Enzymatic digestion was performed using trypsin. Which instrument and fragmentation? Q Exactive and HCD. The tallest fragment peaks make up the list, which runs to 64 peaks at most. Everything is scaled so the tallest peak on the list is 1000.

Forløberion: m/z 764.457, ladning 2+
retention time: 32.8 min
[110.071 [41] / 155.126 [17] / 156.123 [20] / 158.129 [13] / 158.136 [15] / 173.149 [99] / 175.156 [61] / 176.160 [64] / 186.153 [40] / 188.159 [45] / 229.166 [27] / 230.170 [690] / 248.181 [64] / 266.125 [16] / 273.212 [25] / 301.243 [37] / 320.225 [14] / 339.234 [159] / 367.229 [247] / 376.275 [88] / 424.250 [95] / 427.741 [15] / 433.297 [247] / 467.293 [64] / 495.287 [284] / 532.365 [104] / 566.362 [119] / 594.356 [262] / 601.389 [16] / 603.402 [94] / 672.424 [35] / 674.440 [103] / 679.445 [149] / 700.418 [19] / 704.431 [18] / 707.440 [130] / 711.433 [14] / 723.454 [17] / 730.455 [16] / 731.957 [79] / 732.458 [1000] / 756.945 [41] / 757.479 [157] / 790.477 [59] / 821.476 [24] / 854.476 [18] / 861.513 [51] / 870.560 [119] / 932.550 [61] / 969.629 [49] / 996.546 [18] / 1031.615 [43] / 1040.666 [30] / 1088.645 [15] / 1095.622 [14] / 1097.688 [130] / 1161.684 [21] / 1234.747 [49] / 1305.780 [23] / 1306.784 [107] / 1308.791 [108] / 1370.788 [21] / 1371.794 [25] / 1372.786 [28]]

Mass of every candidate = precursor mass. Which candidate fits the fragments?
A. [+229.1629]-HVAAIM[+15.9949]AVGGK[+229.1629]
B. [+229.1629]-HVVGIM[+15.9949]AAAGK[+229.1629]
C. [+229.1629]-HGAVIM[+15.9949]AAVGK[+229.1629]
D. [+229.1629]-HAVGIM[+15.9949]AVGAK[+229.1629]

C

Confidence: 99%
Ions assigned: 732.458: prec-CH4SO^2+, 230.170: tag ion, 495.287: b_3, 594.356: b_4, 367.229: b_1, 433.297: y_2, 339.234: a_1, 757.479: y_6-CH4SO, 679.445: a_5, 707.440: b_5, 1097.688: y_10-CH4SO, 870.560: y_7-CH4SO, 566.362: a_4, 532.365: y_3, 674.440: y_5, 424.250: b_2, 603.402: y_4, 376.275: y_1, 467.293: a_3, 932.550: b_8-CH4SO, 790.477: b_6-CH4SO, 861.513: b_7-CH4SO, 969.629: y_8-CH4SO, 1031.615: b_9-CH4SO, 110.071: immonium H, 1040.666: y_9-CH4SO, 821.476: y_6, 1161.684: y_10, 854.476: b_6, 996.546: b_8, 427.741: b_6^2+, 1088.645: b_10-CH4SO, 1095.622: b_9